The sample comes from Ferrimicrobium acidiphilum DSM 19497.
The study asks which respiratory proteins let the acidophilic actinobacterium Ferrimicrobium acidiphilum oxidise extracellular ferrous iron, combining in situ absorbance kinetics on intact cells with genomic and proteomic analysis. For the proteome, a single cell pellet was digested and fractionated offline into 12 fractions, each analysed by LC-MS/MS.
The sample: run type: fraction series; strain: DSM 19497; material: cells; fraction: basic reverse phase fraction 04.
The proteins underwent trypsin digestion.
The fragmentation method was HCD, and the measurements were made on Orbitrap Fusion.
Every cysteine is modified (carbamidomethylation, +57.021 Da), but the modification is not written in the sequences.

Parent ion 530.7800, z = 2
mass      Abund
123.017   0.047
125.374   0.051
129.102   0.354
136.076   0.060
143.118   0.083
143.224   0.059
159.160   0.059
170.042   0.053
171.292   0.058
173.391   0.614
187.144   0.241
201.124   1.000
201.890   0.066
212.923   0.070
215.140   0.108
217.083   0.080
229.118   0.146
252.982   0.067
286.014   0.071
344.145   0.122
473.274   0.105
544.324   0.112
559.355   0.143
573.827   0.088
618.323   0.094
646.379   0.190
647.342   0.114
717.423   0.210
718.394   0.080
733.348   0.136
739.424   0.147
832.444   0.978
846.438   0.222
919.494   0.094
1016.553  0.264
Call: DIDASVAELK [99%]
Modified residues: none
Calculated monoisotopic mass: 1059.5448 Da
Neutral mass: 1059.545 Da
Peptide ends: one end was not made by the enzyme
Residues the ladder does not order: V6-K10
Peak assignments: a2 (201.12), y8 (832.44), y1-H2O (129.10), y7 (717.42), y6 (646.38), b2 (229.12), y5 (559.36), b3 (344.15), y9²⁺ (473.27)